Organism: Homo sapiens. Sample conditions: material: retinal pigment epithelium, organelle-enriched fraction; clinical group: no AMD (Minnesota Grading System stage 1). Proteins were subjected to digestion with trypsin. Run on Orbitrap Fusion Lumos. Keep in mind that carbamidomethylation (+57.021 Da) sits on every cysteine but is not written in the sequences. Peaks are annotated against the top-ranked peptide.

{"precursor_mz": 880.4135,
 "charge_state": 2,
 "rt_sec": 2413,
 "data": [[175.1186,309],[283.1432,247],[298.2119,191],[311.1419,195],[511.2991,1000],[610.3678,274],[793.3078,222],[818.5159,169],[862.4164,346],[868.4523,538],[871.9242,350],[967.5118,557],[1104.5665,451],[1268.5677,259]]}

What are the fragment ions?
  175.12 y1 +R
  511.30 y5
  610.37 y6 +V
  868.45 y8 +EE
  967.51 y9 +V
  311.14 b2 +YF
  793.31 b6
  283.14 a2

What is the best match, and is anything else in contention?
YFANCHVEEVPPAAR
Match probability: 99%

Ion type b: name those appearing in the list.
b2 and b6.

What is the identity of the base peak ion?
The identity of the m/z 511.2991 peak is y5: the last 5 residues (PPAAR), charge 1+.

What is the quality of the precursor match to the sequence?
Theoretical m/z = 880.4147, thus error = -1.3 ppm.